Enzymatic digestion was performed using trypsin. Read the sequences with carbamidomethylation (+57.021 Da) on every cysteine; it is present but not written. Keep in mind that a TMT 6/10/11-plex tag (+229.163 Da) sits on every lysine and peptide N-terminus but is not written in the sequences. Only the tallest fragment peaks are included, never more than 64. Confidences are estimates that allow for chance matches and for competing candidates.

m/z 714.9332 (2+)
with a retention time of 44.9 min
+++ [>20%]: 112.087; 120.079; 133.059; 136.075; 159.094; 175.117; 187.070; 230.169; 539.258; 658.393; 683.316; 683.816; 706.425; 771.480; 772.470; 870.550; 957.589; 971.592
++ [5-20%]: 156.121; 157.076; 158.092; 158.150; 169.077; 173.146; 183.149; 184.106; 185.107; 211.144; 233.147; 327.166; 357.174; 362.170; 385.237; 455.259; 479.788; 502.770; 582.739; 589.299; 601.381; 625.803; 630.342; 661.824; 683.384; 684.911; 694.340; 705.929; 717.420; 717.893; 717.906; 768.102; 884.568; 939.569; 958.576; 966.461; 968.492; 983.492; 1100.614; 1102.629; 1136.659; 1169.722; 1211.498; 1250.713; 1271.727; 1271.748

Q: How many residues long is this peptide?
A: It contains 11 residues.

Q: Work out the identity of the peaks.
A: 112.087 immonium R-NH3; 158.092 y1-NH3; 175.117 y1; 230.169 whole tag; 455.259 y4-NH3; 658.393 b4; 705.929 p-H2O²⁺; 706.425 p-NH3²⁺; 771.480 b5; 870.550 b6; 884.568 y8; 939.569 b7-H2O; 957.589 b7; 971.592 y9; 1100.614 y10

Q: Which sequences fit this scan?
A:
- VESLLVSPISR 99%

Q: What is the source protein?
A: RNA helicase (HaLaN_14223, A0A699Z620, Haematococcus lacustris), residues 241 to 251.